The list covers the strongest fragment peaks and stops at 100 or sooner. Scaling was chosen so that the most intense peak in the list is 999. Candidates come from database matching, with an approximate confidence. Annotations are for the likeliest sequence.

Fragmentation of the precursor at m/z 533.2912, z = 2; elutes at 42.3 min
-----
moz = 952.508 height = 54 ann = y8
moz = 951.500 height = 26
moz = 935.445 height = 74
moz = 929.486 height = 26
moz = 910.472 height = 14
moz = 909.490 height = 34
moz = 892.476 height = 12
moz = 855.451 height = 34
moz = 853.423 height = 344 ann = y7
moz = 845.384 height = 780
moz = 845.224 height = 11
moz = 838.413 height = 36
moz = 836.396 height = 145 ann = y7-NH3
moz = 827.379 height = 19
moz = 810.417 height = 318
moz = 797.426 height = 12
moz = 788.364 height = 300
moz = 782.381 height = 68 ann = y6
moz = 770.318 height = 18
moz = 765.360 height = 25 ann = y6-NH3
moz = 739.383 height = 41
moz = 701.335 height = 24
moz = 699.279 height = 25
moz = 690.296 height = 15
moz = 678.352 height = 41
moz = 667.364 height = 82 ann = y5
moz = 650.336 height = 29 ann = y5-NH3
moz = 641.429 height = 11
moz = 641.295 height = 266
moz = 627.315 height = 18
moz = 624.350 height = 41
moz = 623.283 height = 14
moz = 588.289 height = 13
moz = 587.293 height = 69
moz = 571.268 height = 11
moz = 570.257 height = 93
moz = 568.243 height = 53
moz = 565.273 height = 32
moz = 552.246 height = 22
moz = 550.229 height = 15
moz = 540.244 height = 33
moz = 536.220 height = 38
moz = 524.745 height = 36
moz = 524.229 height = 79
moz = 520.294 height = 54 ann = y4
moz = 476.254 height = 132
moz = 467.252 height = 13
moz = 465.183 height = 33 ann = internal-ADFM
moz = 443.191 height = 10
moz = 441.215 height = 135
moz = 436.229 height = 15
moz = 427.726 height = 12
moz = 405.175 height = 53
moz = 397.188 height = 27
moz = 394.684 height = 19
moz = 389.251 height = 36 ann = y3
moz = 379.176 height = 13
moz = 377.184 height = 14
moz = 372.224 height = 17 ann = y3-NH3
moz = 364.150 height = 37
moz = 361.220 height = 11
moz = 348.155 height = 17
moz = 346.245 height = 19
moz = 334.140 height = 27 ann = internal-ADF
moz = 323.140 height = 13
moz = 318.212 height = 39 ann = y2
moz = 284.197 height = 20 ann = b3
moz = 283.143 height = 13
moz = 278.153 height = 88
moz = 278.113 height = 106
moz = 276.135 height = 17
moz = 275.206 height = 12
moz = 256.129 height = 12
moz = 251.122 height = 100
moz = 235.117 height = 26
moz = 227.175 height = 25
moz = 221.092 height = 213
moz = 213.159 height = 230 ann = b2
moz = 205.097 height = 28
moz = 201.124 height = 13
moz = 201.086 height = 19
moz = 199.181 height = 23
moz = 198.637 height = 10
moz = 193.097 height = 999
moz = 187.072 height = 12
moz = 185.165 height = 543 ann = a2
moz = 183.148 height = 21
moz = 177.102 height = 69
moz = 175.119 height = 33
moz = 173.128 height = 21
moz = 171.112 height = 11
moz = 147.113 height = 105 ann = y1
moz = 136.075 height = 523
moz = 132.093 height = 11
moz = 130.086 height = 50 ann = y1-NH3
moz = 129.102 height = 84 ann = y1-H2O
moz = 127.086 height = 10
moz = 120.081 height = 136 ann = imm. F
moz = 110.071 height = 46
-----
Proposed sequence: LVADFMAK[Carbamyl]K - very likely, 90%
PTMs: carbamylation on K8
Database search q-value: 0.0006

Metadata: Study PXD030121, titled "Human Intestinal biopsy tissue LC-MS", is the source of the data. Sample species: Homo sapiens. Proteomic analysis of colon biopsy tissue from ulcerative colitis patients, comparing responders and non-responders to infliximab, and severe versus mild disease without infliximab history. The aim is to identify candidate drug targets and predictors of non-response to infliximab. Recorded for this sample: material: colon biopsy tissue; clinical group: severe ulcerative colitis; treatment: none (no infliximab history). The peptides come from proteins digested with trypsin. Mass spectrometer: Orbitrap Exploris 480. Fragmentation method: HCD.